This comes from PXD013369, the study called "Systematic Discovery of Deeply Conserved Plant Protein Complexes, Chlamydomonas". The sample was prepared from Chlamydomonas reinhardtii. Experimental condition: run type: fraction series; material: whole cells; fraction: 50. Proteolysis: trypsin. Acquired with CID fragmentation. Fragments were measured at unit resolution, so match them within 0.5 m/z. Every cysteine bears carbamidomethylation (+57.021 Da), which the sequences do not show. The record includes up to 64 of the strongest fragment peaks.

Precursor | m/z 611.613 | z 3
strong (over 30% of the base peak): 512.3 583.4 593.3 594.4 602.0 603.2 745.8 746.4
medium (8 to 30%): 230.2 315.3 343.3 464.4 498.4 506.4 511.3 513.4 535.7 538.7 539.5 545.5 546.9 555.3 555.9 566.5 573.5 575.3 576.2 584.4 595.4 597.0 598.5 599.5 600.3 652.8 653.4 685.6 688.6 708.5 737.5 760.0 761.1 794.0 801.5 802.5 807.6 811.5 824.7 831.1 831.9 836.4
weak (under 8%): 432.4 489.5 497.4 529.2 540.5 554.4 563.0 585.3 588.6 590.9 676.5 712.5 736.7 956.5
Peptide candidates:
* DGGIDAVIDHDGGFMASR [almost certain, 99%]
Chemical formula: C76H117N23O28S
Monoisotopic mass: 1831.8159 Da
Cleavages seen: 12 of 17
Protein: Uncharacterized protein (CHLRE_06g275650v5, A8HVA6)
Protein's organism: Chlamydomonas reinhardtii
Residues the ladder does not order: D11-G12, G13-F14, M15-R18
Marked peaks:
745.8	y14 2+
593.3	y5-H2O
603.2	y11 2+
583.4	b12 2+
688.6	y13 2+
802.5	y15 2+
511.3	b6-H2O
831.1	y16 2+
652.8	y12 2+
546.9	y10 2+
464.4	y4
343.3	b4
685.6	b14 2+
573.5	y17 3+
230.2	b3
489.5	y9 2+
529.2	b6
554.4	y16 3+
497.4	b10 2+
676.5	b14-H2O 2+